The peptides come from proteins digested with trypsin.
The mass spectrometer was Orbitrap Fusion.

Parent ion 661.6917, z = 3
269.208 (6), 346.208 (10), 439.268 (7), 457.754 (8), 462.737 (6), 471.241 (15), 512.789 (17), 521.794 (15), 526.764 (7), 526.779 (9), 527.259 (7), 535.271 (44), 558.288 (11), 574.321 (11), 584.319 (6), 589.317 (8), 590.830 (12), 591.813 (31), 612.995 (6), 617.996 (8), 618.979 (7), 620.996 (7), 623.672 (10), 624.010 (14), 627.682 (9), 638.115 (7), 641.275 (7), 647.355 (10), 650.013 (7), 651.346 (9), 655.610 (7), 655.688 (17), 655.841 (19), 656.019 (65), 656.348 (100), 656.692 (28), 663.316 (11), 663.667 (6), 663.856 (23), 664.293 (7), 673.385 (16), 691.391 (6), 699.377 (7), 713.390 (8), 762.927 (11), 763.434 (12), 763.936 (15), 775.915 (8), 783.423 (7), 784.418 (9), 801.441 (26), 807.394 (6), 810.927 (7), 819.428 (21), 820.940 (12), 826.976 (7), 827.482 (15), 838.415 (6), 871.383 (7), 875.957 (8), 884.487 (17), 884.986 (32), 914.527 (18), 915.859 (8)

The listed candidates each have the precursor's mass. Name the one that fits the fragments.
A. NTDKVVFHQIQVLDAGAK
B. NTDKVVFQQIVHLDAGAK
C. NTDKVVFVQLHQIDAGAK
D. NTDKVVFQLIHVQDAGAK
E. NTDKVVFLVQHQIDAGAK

Candidate A: NTDKVVFHQIQVLDAGAK. Ion types: b and y; matched: 17 for A, 9 for B, 9 for C, 8 for D and 9 for E.

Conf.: 99%
Annotated peaks:
ion	m/z
y4	346.208
y6	574.321
y7	673.385
y8	801.441
y9	914.527
y10++	521.794
y12++	663.856
y13++	713.390
y14++	762.927
y15++	826.976
y16++	884.487
y17+++	623.672
b5	558.288
b8++	471.241
b9++	535.271
b10++	591.813
b11++	655.841
b14++	819.428
y7-NH3	656.348
y8-H2O	783.423
y8-NH3	784.418
y10-H2O++	512.789
b8-NH3++	462.737
b9-NH3++	526.764
b14-NH3++	810.927
precursor-H2O+++	655.688
precursor-NH3+++	656.019
y17+++ iso1	624.010
y14++ iso1	763.434
y14++ iso2	763.936
y16++ iso1	884.986